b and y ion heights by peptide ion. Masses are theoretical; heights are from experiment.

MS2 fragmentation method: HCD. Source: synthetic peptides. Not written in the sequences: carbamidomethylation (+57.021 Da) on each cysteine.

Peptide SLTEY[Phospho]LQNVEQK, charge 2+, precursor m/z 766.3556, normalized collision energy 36
147.113 (0.49) y1
201.123 (1.00) b2
275.171 (0.51) y2
302.171 (0.24) b3
404.214 (0.51) y3
431.214 (0.04) b4
503.282 (0.47) y4
617.325 (0.81) y5
674.243 (0.09) b5
745.384 (0.53) y6
858.468 (0.61) y7
1101.498 (0.61) y8
1230.540 (0.11) y9
1331.588 (0.18) y10

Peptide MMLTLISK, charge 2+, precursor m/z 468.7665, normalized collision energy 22
234.145 (0.04) y2
263.088 (0.38) b2
337.726 (0.02) y6 2+
347.229 (0.03) y3
376.172 (0.05) b3
403.246 (0.03) y7 2+
460.313 (0.03) y4
477.220 (0.01) b4
561.361 (0.21) y5
590.304 (0.01) b5
674.445 (1.00) y6
805.485 (0.40) y7

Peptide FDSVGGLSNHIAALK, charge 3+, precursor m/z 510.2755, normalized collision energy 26
147.113 (0.08) y1
260.197 (0.04) y2
263.103 (0.35) b2
331.234 (0.04) y3
350.135 (0.11) b3
402.271 (0.06) y4
427.248 (0.05) y8 2+
483.790 (0.04) y9 2+
512.301 (0.12) y10 2+
515.355 (0.03) y5
540.812 (1.00) y11 2+
590.346 (0.22) y12 2+
633.862 (0.65) y13 2+
652.414 (0.03) y6
691.375 (0.29) y14 2+
766.457 (0.03) y7
853.489 (0.10) y8
966.573 (0.01) y9
1023.595 (0.02) y10
1080.616 (0.10) y11

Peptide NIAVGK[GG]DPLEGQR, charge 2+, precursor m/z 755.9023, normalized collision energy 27
175.119 (0.04) y1
228.134 (0.44) b2
299.171 (0.59) b3
303.178 (0.02) y2
360.199 (0.17) y3
398.240 (0.15) b4
455.261 (0.04) b5
489.242 (0.07) y4
528.775 (0.05) y8 2+
557.286 (0.16) y9 2+
606.820 (0.22) y10 2+
642.339 (0.45) y11 2+
697.399 (0.07) b6
698.881 (0.19) y12 2+
699.378 (0.72) y6
812.426 (0.12) b7
814.405 (0.32) y7
1022.563 (0.02) b9
1056.543 (0.14) y8
1113.565 (1.00) y9
1151.605 (0.04) b10
1212.633 (0.36) y10
1283.670 (0.36) y11
1336.686 (0.01) b12

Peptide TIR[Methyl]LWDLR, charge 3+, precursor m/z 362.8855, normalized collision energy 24
175.119 (0.08) y1
193.132 (0.04) b3 2+
215.139 (0.04) b2
288.203 (1.00) y2
342.713 (0.02) b5 2+
385.256 (0.09) b3
400.227 (0.01) b6 2+
403.230 (0.40) y3
436.759 (0.80) y6 2+
493.301 (0.75) y7 2+
498.340 (0.08) b4
589.309 (0.11) y4
702.393 (0.04) y5
799.446 (0.02) b6

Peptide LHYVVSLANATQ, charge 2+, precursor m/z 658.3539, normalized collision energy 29
147.076 (0.86) y1
248.124 (1.00) y2
251.150 (0.65) b2
319.161 (0.07) y3
406.737 (0.12) b7 2+
414.214 (0.46) b3
442.255 (0.24) b8 2+
499.277 (0.31) b9 2+
504.241 (0.04) y5
513.282 (0.45) b4
534.795 (0.37) b10 2+
585.319 (0.10) b11 2+
612.350 (0.55) b5
699.382 (0.32) b6
704.357 (0.02) y7
812.466 (0.34) b7
883.504 (0.69) b8
997.547 (0.25) b9
1068.584 (0.38) b10
1169.631 (0.11) b11

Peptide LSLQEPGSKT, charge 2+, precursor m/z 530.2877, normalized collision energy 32
120.066 (0.05) y1
201.123 (0.28) b2
245.137 (0.02) y5 2+
248.160 (0.08) y2
314.207 (0.01) b3
335.193 (0.04) y3
373.688 (0.02) y7 2+
392.214 (0.05) y4
430.230 (0.07) y8 2+
442.266 (0.04) b4
489.267 (1.00) y5
571.309 (0.04) b5
618.309 (0.22) y6
746.368 (0.19) y7
859.452 (0.22) y8
946.484 (0.32) y9

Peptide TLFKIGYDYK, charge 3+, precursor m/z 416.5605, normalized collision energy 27
147.113 (0.15) y1
215.139 (0.23) b2
310.176 (0.62) y2
425.203 (0.06) y3
443.737 (0.22) y7 2+
517.271 (0.51) y8 2+
573.813 (0.16) y9 2+
588.266 (0.05) y4
645.288 (0.53) y5
758.372 (1.00) y6
886.467 (0.17) y7
1033.535 (0.02) y8

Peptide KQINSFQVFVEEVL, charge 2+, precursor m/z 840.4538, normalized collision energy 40
132.102 (0.20) y1
231.170 (0.33) y2
257.161 (0.08) b2
370.245 (0.21) b3
423.727 (0.31) b7 2+
473.261 (0.22) b8 2+
484.288 (0.10) b4
489.255 (0.02) y4
546.795 (0.05) b9 2+
571.320 (0.17) b5
596.330 (0.02) b10 2+
718.388 (0.37) b6
846.447 (0.78) b7
945.515 (1.00) b8
1092.584 (0.50) b9
1191.652 (0.09) b10
1320.695 (0.03) b11

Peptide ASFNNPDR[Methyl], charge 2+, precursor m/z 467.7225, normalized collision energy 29
159.076 (0.20) b2
189.135 (0.31) y1
304.162 (0.04) y2
315.154 (0.02) y5 2+
388.688 (0.12) y6 2+
401.214 (1.00) y3
420.188 (0.04) b4
432.204 (0.03) y7 2+
515.257 (0.61) y4
629.300 (0.93) y5
776.369 (0.46) y6
863.401 (0.09) y7

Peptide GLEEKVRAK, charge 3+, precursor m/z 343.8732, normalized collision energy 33
147.113 (0.13) y1
171.113 (0.12) b2
218.150 (0.08) y2
237.163 (0.05) y4 2+
301.211 (0.14) y5 2+
365.732 (0.08) y6 2+
374.251 (0.37) y3
430.253 (0.09) y7 2+
473.319 (1.00) y4
486.795 (0.02) y8 2+
601.414 (0.52) y5
730.457 (0.13) y6
859.500 (0.03) y7